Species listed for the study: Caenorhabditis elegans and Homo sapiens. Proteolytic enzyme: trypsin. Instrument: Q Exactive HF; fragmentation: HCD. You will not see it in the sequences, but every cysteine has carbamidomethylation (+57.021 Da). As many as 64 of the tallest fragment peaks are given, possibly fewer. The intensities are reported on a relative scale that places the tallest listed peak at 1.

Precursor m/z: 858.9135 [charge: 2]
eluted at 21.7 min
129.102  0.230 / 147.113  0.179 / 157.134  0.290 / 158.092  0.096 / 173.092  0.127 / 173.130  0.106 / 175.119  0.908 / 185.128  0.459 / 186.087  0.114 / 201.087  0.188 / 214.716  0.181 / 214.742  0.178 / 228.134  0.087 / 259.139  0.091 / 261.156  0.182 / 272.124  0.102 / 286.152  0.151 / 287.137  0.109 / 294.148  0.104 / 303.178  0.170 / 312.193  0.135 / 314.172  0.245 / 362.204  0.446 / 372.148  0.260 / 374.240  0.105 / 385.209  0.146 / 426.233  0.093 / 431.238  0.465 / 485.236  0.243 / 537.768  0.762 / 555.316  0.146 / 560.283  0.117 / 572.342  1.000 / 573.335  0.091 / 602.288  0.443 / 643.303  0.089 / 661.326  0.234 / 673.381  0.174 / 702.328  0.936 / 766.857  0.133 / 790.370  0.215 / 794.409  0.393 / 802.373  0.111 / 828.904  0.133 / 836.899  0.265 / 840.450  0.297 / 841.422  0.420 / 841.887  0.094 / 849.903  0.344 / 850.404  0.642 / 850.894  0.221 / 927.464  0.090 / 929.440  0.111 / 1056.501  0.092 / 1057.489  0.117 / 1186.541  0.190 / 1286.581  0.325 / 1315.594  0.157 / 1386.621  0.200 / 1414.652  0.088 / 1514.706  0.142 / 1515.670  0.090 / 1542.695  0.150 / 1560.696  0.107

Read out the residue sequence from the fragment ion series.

The 2+ precursor at m/z 858.9135 corresponds to a neutral mass of 1715.812 Da.

From the C-terminus, the y series, with water plus one proton (19.018) as its origin:
y1 175.119: +156.101 = R
y2 303.178: +128.059 = Q
y3 431.238: +128.060 = Q
y4 560.283: +129.045 = E
y5 661.326: +101.043 = T
y6 790.370: +129.044 = E
MH+ minus the last y ion: 926.45 = an unread stretch

b ladder (N-terminus first), start = proton (1.007):
b2 185.128: +184.121 = possibly A + L/I (order not shown)
b3 314.172: +129.044 = E
b4 385.209: +71.037 = A
b6 643.303: +258.094 = possibly E + E
b8 927.464: +284.161 = possibly Q + R (order not shown)
b9 1056.501: +129.037 = E
b11 1286.581: +230.080 = possibly E + T (order not shown)
b12 1414.652: +128.071 = Q
b13 1542.695: +128.043 = Q
Delta (MH+ - H2O - last b): 156.11 = R

From these steps alone: {184.121}EA{258.094}{284.161}ETEQQR.

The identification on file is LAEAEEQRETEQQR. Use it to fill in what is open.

The gap of 184.121 is LA, calculated 184.121.
The gap of 258.094 is EE, calculated 258.085.
The gap of 284.161 is QR, calculated 284.160.
The whole peptide comes to 1715.807 Da, against 1715.812 measured.

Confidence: very high
Peaks accounted for: a2 = 157.13, y1-NH3 = 158.09, internal AE-CO = 173.09, y1 = 175.12, b2 = 185.13, internal AE = 201.09, internal AEA = 272.12, y2-NH3 = 286.15, y2 = 303.18, b3 = 314.17, b4 = 385.21, y3 = 431.24, y8²⁺ = 537.77, y4 = 560.28, y9²⁺ = 602.29, b6 = 643.30, y5 = 661.33, y11²⁺ = 702.33, y12²⁺ = 766.86, y6 = 790.37, y13²⁺ = 802.37, precursor-H2O²⁺ = 849.90, precursor-NH3²⁺ = 850.40, b8 = 927.46, y7-NH3 = 929.44, b9 = 1056.50, y8-NH3 = 1057.49, y9-NH3 = 1186.54, b11 = 1286.58, y10-NH3 = 1315.59, y11-NH3 = 1386.62, b12 = 1414.65, y12-H2O = 1514.71, y12-NH3 = 1515.67, b13 = 1542.70